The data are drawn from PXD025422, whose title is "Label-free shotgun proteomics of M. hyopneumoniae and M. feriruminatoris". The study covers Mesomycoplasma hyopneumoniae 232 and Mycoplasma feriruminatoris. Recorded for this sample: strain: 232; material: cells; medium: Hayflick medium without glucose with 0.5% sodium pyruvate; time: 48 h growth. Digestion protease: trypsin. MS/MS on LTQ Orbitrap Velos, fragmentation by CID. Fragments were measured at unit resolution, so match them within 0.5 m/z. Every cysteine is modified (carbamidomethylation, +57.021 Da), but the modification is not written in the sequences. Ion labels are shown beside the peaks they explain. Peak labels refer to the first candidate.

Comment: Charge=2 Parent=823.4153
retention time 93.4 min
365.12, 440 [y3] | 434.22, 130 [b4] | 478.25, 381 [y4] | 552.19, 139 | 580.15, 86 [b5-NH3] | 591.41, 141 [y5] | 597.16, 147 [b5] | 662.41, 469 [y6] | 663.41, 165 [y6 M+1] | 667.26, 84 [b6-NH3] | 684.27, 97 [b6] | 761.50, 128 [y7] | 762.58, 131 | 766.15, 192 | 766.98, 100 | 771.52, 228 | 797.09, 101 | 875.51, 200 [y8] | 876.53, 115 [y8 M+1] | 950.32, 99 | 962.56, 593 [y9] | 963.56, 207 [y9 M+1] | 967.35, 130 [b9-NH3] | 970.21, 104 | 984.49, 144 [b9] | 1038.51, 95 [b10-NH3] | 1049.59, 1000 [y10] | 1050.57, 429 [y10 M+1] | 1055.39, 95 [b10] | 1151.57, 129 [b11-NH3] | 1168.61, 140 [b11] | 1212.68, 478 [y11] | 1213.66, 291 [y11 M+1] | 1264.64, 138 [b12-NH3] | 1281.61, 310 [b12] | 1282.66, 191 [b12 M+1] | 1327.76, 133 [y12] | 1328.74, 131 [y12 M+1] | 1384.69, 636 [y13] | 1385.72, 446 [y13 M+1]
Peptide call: NFGDYSSNVALIFAK
Match confidence: high, 99%
Mods: none
Calculated mass: 1644.8148 Da
Error: +0.8 ppm
Bond coverage: 11 of 14
Source protein: Arginine--tRNA ligase (argS, Q602D8)
Location: 32-46
Taxon: Mesomycoplasma hyopneumoniae
Neutral mass: 1644.816 Da